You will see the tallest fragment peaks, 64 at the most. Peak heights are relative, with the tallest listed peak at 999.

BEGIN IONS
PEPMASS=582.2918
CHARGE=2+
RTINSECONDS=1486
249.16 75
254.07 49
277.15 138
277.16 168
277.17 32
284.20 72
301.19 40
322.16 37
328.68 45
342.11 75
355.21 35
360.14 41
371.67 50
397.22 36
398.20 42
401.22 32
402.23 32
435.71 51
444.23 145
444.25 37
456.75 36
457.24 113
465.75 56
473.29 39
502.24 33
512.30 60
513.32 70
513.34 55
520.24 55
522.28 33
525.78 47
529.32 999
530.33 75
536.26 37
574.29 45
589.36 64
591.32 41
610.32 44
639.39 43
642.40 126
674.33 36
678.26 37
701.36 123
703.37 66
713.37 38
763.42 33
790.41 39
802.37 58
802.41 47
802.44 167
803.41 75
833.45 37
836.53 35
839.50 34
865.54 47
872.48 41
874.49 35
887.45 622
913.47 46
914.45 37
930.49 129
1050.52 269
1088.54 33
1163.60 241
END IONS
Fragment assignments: 529.32 y4 | 701.36 y6 | 887.45 y7 | 444.23 y7^2 | 1050.52 y8 | 277.16 b2 | 512.30 y4-17 | 435.71 y7-17^2 | 249.16 a2 | 1163.60 prec
Top hit: IYWGDPREK
Confidence: 90%
PTMs: none | Elemental formula: C54H78N14O15 | Share of listed intensity explained: 49% | Backbone bonds with an ion: 4 of 8 | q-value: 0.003 | Protein: (thale cress) hypothetical protein (At3g17020, A0A384KJY5) | Taxon: Arabidopsis thaliana | Precursor neutral mass: 1162.569 Da | Order not fixed by the main ion series: G4-D5, P6-K9

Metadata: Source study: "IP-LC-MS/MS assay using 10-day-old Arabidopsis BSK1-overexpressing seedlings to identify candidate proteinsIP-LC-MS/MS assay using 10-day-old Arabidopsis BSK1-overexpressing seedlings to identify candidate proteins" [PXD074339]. Taxonomy: Arabidopsis thaliana. Conditions of this sample: material: seedlings; time: 10 days; extract: anti-GFP immunoprecipitation. The proteins had been digested by trypsin. Note that the data were acquired on timsTOF Pro with CID fragmentation.